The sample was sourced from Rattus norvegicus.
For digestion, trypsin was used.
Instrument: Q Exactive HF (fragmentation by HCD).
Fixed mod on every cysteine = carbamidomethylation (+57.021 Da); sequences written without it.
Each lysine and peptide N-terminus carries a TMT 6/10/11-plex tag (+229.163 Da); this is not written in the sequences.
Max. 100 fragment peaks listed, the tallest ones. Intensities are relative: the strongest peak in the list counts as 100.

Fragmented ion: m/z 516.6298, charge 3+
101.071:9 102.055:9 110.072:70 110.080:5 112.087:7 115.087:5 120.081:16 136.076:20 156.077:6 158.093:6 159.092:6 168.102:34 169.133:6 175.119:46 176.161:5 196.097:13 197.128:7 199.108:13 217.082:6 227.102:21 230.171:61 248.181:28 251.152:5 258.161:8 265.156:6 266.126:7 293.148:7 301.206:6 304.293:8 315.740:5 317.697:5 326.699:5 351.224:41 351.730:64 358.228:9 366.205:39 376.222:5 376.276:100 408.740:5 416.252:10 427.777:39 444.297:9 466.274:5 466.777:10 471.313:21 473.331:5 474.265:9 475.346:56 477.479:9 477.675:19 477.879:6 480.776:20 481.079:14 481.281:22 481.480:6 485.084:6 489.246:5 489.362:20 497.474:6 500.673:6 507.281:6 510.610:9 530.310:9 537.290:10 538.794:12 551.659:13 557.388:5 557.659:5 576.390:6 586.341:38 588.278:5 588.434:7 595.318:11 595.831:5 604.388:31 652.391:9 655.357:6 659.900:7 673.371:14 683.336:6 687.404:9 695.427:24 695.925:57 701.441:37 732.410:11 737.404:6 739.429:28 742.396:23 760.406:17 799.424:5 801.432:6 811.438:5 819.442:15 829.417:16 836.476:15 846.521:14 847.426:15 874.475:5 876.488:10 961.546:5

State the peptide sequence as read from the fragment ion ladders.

With a charge of 3+, the precursor at m/z 516.6298 amounts to 1546.868 Da as a neutral molecule.

y ions read from the C-terminal end; the starting point is water plus a proton (19.018):
y1 376.276: +357.258 = K(+229.16)
y2 475.346: +99.070 = V
y3 604.388: +129.042 = E
y4 701.441: +97.053 = P
Mass difference, last y ion to MH+: 846.43 = a gap (residues unknown)

The b series goes from the N-terminus, and its starting value is a proton (1.007):
b1 301.206: +300.199 = A with the terminal +229.16
b2 358.228: +57.022 = G
b3 471.313: +113.085 = L/I
b4 586.341: +115.028 = D
b5 673.371: +87.030 = S
b6 760.406: +87.035 = S

From b 760.406, y 701.441 and the neutral mass: 87.04 = S

Peptide matched to the spectrum: AGIDSSSPEVK, computed mass 1546.861 Da. Note that the steps do not separate L from I.

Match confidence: confident
Fragment assignments: 376.276 is y1; 475.346 is y2; 604.388 is y3; 701.441 is y4; 351.224 is y4 2+; 595.831 is y9 2+; 301.206 is b1; 358.228 is b2; 471.313 is b3; 586.341 is b4; 673.371 is b5; 760.406 is b6; 655.357 is b5-H2O; 742.396 is b6-H2O; 732.410 is a6; 102.055 is immonium E; 230.171 is tag ion